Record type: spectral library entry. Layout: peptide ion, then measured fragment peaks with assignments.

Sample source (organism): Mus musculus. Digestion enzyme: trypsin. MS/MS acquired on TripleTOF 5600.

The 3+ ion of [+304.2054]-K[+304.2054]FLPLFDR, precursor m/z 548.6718
- ion 112.087: 582 R-NH3 immonium
- ion 139.086: 597
- ion 141.093: 1403
- ion 143.101: 2087
- ion 145.102: 2321
- ion 147.107: 1035
- ion 158.092: 1240 y(1)-NH3
- ion 159.103: 917
- ion 161.110: 860
- ion 163.110: 1219
- ion 175.118: 7466 y(1)
- ion 183.148: 2808 internal-LP-CO
- ion 201.180: 5578
- ion 203.182: 1962
- ion 205.190: 964
- ion 211.143: 2887 internal-LP
- ion 219.192: 2177
- ion 221.194: 699
- ion 233.164: 592 internal-FL-CO
- ion 261.159: 482 internal-FL
- ion 263.101: 632 internal-FD
- ion 273.118: 1217 y(2)-NH3
- ion 290.146: 692 y(2)
- ion 304.224: 891
- ion 305.209: 1645 intact tag
- ion 322.235: 707
- ion 358.213: 1082 internal-FLP
- ion 388.283: 685
- ion 420.187: 1684 y(3)-NH3
- ion 433.305: 569
- ion 437.213: 1061 y(3)
- ion 473.240: 1531 internal-PLFD
- ion 519.323: 828
- ion 550.297: 1120 y(4)
- ion 552.378: 613
- ion 562.360: 514
- ion 563.347: 505
- ion 580.371: 495
- ion 587.318: 670
- ion 630.321: 1991 y(5)-NH3
- ion 647.349: 10000 y(5)
- ion 666.391: 617
- ion 693.454: 972
- ion 709.510: 537 a(1)
- ion 737.503: 3719
- ion 737.505: 475 b(1)
- ion 742.450: 740
- ion 749.448: 526
- ion 760.434: 2055 y(6)
- ion 856.578: 2080 a(2)
- ion 884.573: 2818 b(2)
- ion 907.500: 4922 y(7)
- ion 917.480: 916
- ion 969.661: 1130 a(3)
- ion 997.657: 1953 b(3)
- ion 1035.594: 2088
- ion 1121.618: 896
- ion 1195.700: 565
- ion 1197.700: 985
- ion 1339.795: 1961
- ion 1339.800: 1293
- ion 1425.816: 576
- ion 1479.875: 551
- ion 1501.895: 556
Confidence in the match: 0.99

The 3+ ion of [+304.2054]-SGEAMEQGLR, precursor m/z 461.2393
- ion 130.039: 568
- ion 136.078: 603
- ion 139.089: 391
- ion 141.096: 533
- ion 142.052: 461
- ion 143.057: 445
- ion 143.102: 891
- ion 145.059: 639
- ion 145.100: 391
- ion 146.068: 391
- ion 153.108: 533
- ion 157.092: 603
- ion 158.081: 1438
- ion 159.081: 427
- ion 160.088: 10000
- ion 161.110: 568
- ion 162.095: 2620
- ion 163.095: 823
- ion 163.107: 714
- ion 166.103: 784
- ion 171.048: 1075
- ion 171.107: 426
- ion 172.056: 753
- ion 172.117: 507
- ion 173.050: 969
- ion 174.057: 603
- ion 175.119: 1544 y(1)
- ion 201.182: 966
- ion 203.183: 461
- ion 219.193: 568
- ion 240.102: 461
- ion 304.228: 497
- ion 305.207: 710
- ion 313.199: 394
- ion 315.188: 461
- ion 317.169: 533
- ion 317.197: 753
- ion 318.184: 4490
- ion 322.240: 710
- ion 323.224: 534
- ion 345.236: 605
- ion 351.161: 942
- ion 362.241: 497
- ion 374.234: 507
- ion 392.220: 463
- ion 392.247: 603 b(1)
- ion 431.250: 533 b(2)-H2O
- ion 438.246: 571
- ion 449.264: 978 b(2)
- ion 452.276: 427
- ion 456.263: 461 y(4)-NH3
- ion 473.271: 458
- ion 473.288: 1434 y(4)
- ion 550.304: 887 a(3)
- ion 571.240: 461
- ion 572.233: 2336
- ion 572.252: 646
- ion 578.303: 2515 b(3)
- ion 578.325: 784
- ion 602.326: 1899 y(5)
- ion 602.344: 1001
- ion 649.345: 1299 b(4)
- ion 733.369: 1254 y(6)
- ion 804.402: 426 y(7)
Confidence in the match: 0.99

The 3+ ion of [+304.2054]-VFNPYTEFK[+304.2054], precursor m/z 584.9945
- ion 104.052: 413
- ion 130.064: 778
- ion 136.075: 2581 Y immonium
- ion 141.092: 884
- ion 141.102: 640
- ion 143.102: 1558
- ion 145.105: 1827
- ion 147.108: 1409
- ion 150.058: 506
- ion 153.109: 638
- ion 159.102: 599
- ion 160.088: 715
- ion 163.110: 467
- ion 171.059: 1691
- ion 188.110: 525
- ion 201.182: 4148
- ion 203.183: 1709
- ion 205.189: 677
- ion 215.120: 606
- ion 215.136: 437
- ion 219.193: 2607
- ion 221.195: 770
- ion 233.129: 1633
- ion 262.119: 807
- ion 304.227: 659
- ion 305.210: 2085 intact tag
- ion 344.159: 1003
- ion 362.174: 599
- ion 376.284: 943 a(1)
- ion 380.203: 428
- ion 403.275: 446
- ion 404.278: 5859 b(1)
- ion 418.290: 601
- ion 434.251: 1051
- ion 436.252: 1798
- ion 440.268: 580
- ion 440.282: 1536
- ion 451.315: 4097 y(1)
- ion 505.269: 1091
- ion 523.274: 453
- ion 523.289: 526
- ion 523.356: 599 a(2)
- ion 551.346: 2778 b(2)
- ion 582.351: 825
- ion 598.380: 1918 y(2)
- ion 620.357: 560
- ion 623.335: 469
- ion 633.328: 675
- ion 637.389: 579 a(3)
- ion 651.341: 3000
- ion 664.399: 487
- ion 665.388: 10000 b(3)
- ion 697.374: 486
- ion 703.377: 475
- ion 709.413: 486 y(3)-H2O
- ion 727.415: 660
- ion 727.436: 491
- ion 786.398: 508
- ion 814.394: 824
- ion 814.416: 789
- ion 826.422: 486
- ion 828.467: 1200 y(4)
- ion 849.433: 632
- ion 939.521: 435
Confidence in the match: 0.99